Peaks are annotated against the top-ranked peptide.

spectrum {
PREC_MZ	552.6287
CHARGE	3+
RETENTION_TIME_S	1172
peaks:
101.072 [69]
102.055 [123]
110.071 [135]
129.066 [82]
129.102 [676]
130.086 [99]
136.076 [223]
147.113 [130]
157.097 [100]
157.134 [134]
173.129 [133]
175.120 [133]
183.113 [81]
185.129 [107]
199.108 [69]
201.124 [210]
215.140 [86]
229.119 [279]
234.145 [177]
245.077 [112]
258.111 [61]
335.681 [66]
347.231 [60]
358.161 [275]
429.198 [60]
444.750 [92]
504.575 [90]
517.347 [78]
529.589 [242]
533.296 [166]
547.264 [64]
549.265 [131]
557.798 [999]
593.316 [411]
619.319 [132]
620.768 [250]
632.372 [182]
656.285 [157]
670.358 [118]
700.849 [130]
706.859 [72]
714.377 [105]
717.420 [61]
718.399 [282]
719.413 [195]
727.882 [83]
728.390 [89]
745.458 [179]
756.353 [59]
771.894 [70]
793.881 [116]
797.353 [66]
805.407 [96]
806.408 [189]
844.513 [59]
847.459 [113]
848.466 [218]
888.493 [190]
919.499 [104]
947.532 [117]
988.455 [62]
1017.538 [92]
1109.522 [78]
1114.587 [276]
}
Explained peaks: y1 +R = 175.120, y8 = 888.493, y8^2 = 444.750, y9 +E = 1017.538, y10 +P = 1114.587, y10^2 = 557.798, y11^2 +A = 593.316, y13^2 +EL = 714.377, y14^2 +D = 771.894, b2 +LD = 229.119, b3 +E = 358.161, a2 = 201.124, int DELA = 429.198, immonium Q = 101.072, immonium E = 102.055
Suggested sequence: LDELAPEGLGQKTER
Probability: 50%
Lower-ranked matches: LDEIAPEGLGQKTER (prob. 50%)
The I/L forms fit the peaks equally well.
Precursor neutral mass: 1654.864 Da
Likely co-fragmented peptide: AGEYKEFYHDAISK, 3+, precursor 553.27. Ions: b2 = 129.066, y1 = 147.113, y2 = 234.145, b3 = 258.111, y3 = 347.231, y5 = 533.296, b5 = 549.265, y6 = 670.358, y9 = 1109.522

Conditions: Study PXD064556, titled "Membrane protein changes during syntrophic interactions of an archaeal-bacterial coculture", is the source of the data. The study's record names Nitratidesulfovibrio vulgaris str. Hildenborough and Methanococcus maripaludis S2. The sample: treatment: monoculture; material: whole cells; medium: CCMA medium, anaerobic, 37 °C; time: stationary phase. The protease used was trypsin. Spectra from Orbitrap Exploris 480, fragmentation method HCD.